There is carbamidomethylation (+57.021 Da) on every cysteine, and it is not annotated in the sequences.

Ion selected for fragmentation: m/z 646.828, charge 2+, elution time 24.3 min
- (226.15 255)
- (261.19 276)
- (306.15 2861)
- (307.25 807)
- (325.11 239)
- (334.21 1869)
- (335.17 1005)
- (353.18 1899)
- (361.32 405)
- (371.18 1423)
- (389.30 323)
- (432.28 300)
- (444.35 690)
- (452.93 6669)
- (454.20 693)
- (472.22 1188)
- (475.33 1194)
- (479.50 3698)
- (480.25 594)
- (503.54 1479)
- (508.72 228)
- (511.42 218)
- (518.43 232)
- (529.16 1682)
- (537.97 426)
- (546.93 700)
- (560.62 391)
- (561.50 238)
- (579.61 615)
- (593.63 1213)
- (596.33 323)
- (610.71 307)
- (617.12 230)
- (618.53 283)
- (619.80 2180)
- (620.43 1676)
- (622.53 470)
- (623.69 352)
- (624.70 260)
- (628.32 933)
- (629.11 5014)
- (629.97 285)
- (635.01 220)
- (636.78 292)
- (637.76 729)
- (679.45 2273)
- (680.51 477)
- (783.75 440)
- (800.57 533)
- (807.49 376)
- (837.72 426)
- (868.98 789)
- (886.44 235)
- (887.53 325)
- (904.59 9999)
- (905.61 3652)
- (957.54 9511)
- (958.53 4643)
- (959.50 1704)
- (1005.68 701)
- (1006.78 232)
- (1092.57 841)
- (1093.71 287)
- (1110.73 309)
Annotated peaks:
m/z 475.33: y4
m/z 622.53: y5 +F
m/z 679.45: y6 +G
m/z 807.49: y7 +Q
m/z 904.59: y8 +P
m/z 452.93: y8^2+
m/z 1005.68: y9 +T
m/z 503.54: y9^2+
m/z 1092.57: y10 +S
m/z 546.93: y10^2+
m/z 389.30: b4
m/z 886.44: y8-18
m/z 887.53: y8-17
m/z 371.18: b4-18
m/z 596.33: b6-18
m/z 680.51: y6 isotope
m/z 905.61: y8 isotope
m/z 1006.78: y9 isotope
m/z 1093.71: y10 isotope
Call: EASTPQGFNTLK
Estimated probability: 99%
Modified residues: none
Calculated mass: 1291.6408 Da
Share of listed intensity explained: 38%
Bonds covered: 7 of 11
Peptide ends: one end was not made by the enzyme

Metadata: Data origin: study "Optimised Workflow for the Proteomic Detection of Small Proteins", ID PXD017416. The sample was taken from Bacillus subtilis subsp. subtilis str. 168. The sample: strain: 168 trp+; material: cells (intracellular proteins); extract: Lys-C digest; method: LTQ Orbitrap Elite, CID. Fragmented using CID. Fragment tolerance: 0.5 m/z.